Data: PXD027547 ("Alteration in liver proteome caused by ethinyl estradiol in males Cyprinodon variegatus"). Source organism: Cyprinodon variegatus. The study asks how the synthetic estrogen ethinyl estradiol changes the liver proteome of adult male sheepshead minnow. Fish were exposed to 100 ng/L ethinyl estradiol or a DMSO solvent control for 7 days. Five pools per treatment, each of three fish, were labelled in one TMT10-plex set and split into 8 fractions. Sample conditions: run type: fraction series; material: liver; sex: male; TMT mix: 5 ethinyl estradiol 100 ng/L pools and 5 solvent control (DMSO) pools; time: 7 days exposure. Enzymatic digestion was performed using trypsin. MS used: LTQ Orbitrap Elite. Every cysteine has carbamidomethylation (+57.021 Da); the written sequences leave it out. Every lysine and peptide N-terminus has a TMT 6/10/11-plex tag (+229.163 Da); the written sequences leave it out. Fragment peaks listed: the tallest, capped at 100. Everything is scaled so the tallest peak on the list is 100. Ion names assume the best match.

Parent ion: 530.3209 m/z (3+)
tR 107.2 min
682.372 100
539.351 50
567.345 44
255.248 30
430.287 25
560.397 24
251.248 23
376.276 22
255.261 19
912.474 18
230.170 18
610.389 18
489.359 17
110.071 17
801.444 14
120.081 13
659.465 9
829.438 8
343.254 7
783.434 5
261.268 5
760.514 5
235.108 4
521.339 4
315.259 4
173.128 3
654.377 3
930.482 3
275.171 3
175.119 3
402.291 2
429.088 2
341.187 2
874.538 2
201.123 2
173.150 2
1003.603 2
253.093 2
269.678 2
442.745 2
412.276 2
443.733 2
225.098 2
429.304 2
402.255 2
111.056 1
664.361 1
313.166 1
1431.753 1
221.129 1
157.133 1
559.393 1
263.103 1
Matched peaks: y1 376.276, y2 489.359, y3 560.397, y4 659.465, y5 760.514, b1 343.254, b2 430.287, b3 567.345, b4 682.372, b5 829.438, b6 930.482, b2-H2O 412.276, b3-H2O++ 275.171, b4-H2O 664.361, b6-H2O 912.474, a1 315.259, a2 402.291, a3 539.351, a4 654.377, a5 801.444, int TV-CO 173.128, int TV 201.123, int SH 225.098, int DF-CO 235.108, int HD 253.093, int DF 263.103, immonium H 110.071, immonium F 120.081, tag ion 230.170
Candidate: ISHDFTVALK
Certainty: confident, 99%
Other possibilities: none close
Elemental formula: C68[13C]8H123N15[15N]2O19 | Calculated mass: 1587.9390 Da | Precursor mass error: +1.2 ppm | Intensity explained: 76% | From protein: Trans-1,2-dihydrobenzene-1,2-diol dehydrogenase (A0A3Q2DB55) | Position in protein: 13-22 | Organism: Cyprinodon variegatus | Neutral mass: 1587.941 Da | Residues whose order the peaks leave open: none